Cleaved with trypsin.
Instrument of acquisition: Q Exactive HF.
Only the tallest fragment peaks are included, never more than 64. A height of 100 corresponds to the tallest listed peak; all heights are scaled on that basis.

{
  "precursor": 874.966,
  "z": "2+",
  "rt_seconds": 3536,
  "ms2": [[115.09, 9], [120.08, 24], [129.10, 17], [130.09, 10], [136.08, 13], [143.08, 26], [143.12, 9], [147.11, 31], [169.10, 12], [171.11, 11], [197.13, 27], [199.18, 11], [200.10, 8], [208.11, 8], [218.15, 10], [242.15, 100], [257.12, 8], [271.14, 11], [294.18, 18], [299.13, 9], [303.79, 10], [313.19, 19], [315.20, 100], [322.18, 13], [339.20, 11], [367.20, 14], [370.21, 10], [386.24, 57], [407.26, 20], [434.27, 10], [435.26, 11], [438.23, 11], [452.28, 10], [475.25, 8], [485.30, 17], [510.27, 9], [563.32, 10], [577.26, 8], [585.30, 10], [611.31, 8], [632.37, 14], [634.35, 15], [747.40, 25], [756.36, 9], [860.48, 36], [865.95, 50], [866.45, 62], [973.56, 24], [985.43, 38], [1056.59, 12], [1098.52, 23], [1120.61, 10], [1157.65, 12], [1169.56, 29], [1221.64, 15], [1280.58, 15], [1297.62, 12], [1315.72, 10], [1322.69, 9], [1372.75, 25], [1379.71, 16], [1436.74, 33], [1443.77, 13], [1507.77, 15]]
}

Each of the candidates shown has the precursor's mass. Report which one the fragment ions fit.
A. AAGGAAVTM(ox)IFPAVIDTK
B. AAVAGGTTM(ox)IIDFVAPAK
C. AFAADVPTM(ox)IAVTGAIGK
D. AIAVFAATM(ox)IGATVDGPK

B. The b and y ion matches total 4 for A, 19 for B, 1 for C and 2 for D.

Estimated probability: 0.99
Fragment assignments:
115.09 a2
120.08 Imm-F
129.10 y1-H2O
130.09 y1-NH3
143.08 b2
143.12 int AV-CO
147.11 y1
169.10 int AP
171.11 int AV
218.15 y2
242.15 b3
313.19 b4
315.20 y3
339.20 int VAPA
370.21 b5
386.24 y4
475.25 int TM(ox)II
485.30 y5
510.27 b7-H2O
611.31 b8-H2O
632.37 y6
747.40 y7
860.48 y8
866.45 parent-NH3 2+
973.56 y9
1120.61 y10
1157.65 y11-CH4SO
1221.64 y11
1315.72 y13-CH4SO
1322.69 y12
1372.75 y14-CH4SO
1379.71 y13
1436.74 y14
1443.77 y15-CH4SO
1507.77 y15